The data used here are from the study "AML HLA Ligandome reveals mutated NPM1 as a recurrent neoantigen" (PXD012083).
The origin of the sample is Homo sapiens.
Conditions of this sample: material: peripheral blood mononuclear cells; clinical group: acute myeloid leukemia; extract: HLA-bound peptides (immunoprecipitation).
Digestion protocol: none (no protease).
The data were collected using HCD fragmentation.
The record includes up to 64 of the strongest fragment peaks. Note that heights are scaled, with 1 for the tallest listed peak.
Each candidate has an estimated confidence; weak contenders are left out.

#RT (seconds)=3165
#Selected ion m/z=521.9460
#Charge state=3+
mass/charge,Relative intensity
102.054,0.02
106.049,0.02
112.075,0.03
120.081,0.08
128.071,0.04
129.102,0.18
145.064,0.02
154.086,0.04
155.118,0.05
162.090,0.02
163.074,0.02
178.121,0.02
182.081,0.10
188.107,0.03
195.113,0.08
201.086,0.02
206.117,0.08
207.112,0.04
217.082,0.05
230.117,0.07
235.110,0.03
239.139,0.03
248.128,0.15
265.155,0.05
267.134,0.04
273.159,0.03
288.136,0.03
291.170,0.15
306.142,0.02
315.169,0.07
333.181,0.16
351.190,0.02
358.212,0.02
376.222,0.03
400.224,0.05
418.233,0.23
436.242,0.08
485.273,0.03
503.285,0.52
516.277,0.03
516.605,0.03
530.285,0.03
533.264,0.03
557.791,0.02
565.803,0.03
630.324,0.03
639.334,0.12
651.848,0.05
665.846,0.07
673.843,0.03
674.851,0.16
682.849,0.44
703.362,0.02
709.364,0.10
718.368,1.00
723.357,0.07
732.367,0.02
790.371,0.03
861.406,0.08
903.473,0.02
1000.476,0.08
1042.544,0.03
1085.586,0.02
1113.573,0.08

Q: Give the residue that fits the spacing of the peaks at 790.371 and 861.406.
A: The step is 71.035; alanine (A) has residue mass 71.037 and matches it.

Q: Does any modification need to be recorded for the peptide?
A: None to report.

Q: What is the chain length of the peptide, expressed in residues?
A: 14 residues long.

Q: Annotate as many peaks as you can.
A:
718.368: y13++
682.849: y12++
639.334: y11++
709.364: y13-H2O++
861.406: y8+
1113.573: y10-NH3+
1000.476: y9-NH3+
120.081: imm F
217.082: y2-H2O+
267.134: y5++
288.136: internal ASF-H2O
630.324: y11-H2O++
673.843: y12-H2O++
565.803: y10++
790.371: y7+
516.277: b9++
533.264: y5+
106.049: y1+
102.054: imm E
306.142: internal ASF
201.086: internal AE

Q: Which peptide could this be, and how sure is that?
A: KASFLRAQERAAES (99%)

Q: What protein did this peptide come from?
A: Large ribosomal subunit protein uL18 (RPL5, P46777), residues 284 to 297.